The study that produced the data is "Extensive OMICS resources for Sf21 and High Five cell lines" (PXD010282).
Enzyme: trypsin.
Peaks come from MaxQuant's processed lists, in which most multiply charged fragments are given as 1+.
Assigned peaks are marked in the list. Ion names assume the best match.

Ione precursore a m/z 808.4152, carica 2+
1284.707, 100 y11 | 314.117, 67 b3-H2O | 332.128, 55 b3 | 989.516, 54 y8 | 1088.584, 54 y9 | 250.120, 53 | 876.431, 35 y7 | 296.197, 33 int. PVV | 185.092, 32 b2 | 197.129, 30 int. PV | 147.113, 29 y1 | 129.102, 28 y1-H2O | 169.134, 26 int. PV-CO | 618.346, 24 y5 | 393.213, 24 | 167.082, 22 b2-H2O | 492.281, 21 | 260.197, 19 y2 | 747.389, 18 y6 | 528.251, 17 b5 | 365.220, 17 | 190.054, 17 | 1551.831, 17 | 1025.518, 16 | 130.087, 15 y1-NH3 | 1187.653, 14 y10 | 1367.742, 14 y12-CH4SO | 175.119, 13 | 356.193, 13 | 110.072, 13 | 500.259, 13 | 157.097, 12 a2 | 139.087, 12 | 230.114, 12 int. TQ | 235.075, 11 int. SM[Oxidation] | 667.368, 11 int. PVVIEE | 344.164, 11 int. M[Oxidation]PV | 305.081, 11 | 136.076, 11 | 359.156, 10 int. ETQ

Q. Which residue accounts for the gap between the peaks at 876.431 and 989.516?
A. Taking the difference yields 113.085, in agreement with leucine or isoleucine (L/I), residue mass 113.084.

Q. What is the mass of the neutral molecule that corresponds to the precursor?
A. From (m/z − 1.00728) × 2 we get 1614.816 Da.

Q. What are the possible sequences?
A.
1. PSM[Oxidation]PVVIEETQELK, near certain